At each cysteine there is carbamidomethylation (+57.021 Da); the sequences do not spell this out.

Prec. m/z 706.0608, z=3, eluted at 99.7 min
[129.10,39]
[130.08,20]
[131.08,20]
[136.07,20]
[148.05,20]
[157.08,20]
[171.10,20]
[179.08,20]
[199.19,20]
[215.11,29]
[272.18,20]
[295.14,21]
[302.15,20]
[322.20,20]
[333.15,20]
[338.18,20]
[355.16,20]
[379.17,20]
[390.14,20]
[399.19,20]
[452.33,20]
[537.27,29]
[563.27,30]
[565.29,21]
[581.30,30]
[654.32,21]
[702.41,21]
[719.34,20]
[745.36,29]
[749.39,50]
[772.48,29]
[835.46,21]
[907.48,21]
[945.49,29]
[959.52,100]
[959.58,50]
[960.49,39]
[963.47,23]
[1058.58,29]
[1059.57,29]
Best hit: LLQLTDNFIVPISYQVPR - 60%
Observed mass: 2115.161 Da
What each peak is: 959.52 is y_8+ | 749.39 is y_6+ | 945.49 is b_8+ | 1058.58 is b_9+

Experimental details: The sample material stems from Cyprinus carpio. Experimental condition: material: skin mucus; treatment: non-exposed control; group: non-exposed control. Digestion of the proteins employed trypsin. The data come from TripleTOF 5600.